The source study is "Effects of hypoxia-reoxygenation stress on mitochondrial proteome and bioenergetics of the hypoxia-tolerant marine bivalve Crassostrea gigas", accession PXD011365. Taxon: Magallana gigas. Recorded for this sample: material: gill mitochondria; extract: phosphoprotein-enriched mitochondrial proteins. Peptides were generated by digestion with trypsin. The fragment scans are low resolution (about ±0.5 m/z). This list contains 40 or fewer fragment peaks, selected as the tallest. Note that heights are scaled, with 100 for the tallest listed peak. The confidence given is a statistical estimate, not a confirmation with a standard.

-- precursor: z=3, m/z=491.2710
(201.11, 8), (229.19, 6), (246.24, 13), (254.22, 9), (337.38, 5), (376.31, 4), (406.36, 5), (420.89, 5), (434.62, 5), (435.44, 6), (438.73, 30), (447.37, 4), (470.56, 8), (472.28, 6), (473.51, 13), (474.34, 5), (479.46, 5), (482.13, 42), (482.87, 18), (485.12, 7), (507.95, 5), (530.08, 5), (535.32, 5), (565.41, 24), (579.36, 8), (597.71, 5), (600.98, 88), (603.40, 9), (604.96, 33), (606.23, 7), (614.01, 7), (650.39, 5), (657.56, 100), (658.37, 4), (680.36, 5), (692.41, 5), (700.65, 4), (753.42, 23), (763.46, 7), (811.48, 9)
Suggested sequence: GTIADIIDSKPDVK
Estimated confidence: good, 90%
Elemental formula: C64H110N16O23
Mass error: -1.2 ppm
Bonds covered: 4 of 13
Annotated peaks: 229.19 (y2-NH3), 246.24 (y2), 254.22 (b3-H2O), 438.73 (y12³⁺), 565.41 (y10²⁺), 600.98 (y11²⁺), 604.96 (b12-H2O²⁺), 614.01 (b12²⁺), 657.56 (y12²⁺)